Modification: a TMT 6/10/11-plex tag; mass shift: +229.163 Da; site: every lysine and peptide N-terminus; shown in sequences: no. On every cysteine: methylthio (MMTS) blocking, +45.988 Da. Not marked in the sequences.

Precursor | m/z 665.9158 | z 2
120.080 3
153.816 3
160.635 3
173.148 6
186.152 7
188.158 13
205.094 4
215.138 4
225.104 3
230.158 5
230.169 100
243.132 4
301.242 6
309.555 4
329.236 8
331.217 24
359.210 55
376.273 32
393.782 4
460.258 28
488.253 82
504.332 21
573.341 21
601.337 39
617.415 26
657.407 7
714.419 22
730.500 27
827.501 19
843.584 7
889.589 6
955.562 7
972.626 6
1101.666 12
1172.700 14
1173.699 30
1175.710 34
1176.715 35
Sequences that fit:
1) EEIIIQK: low
2) EELIIQK: low
The sequence fits with Ile and with Leu.
Fragment matches for the leading candidate: 215.138: int EI-CO; 230.169: intact tag; 243.132: int EI; 331.217: a1+; 359.210: b1+; 376.273: y1+; 460.258: a2+; 488.253: b2+; 504.332: y2+; 573.341: a3+; 601.337: b3+; 617.415: y3+; 657.407: p-NH3++; 714.419: b4+; 730.500: y4+; 827.501: b5+; 843.584: y5+; 955.562: b6+; 972.626: y6+

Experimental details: Species listed for the study: Mus musculus and Rattus norvegicus. Cleaved with trypsin. Data acquired on Q Exactive HF.